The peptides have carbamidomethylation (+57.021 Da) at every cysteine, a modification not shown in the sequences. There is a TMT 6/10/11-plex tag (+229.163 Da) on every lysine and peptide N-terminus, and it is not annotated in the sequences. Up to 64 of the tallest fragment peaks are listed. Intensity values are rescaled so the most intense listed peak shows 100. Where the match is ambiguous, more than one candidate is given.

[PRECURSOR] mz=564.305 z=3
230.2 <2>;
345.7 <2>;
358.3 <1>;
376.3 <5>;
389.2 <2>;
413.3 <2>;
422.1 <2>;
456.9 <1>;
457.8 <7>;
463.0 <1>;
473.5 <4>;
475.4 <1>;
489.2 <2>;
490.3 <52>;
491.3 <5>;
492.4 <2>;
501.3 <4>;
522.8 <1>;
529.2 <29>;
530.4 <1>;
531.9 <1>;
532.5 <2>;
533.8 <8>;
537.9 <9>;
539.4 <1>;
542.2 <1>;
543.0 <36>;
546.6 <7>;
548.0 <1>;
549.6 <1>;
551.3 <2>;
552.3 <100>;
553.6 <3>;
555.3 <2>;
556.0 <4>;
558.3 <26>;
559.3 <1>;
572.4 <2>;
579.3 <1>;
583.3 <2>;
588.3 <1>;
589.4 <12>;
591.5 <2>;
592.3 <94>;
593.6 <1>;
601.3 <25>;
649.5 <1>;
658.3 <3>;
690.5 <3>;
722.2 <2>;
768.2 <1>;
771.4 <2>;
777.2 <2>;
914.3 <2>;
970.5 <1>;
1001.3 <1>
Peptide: DDQPSAASTVNK (99%)
Molecular formula: C65[13C]8H121N17[15N]2O26 | Matched intensity: 56% | Bond coverage: 5 of 11 | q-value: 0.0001 | Protein match: Rho family-interacting cell polarization regulator 1 (Ripor1, Q68FE6) | Residues: 322-333 | Observed mass: 1689.893 Da | Order not fixed by the main ion series: D1-A7
Interpreted peaks: {"b10-H2O(2+)": 592.3, "y2": 490.3, "b9-H2O(2+)": 543.0, "prec-H2O(3+)": 558.3, "b10(2+)": 601.3, "y3": 589.4, "b7(2+)": 457.8, "y2+i": 491.3, "y1": 376.3, "b8(2+)": 501.3, "y4": 690.5, "b11(2+)": 658.3, "b6-H2O(2+)": 413.3, "b7": 914.3}

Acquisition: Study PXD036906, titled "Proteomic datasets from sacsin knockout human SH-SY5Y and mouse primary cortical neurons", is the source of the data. The sample is from Mus musculus. Proteins were proteolysed with trypsin. Fragmentation used: CID. MS2 resolution: low (0.5 m/z tolerance).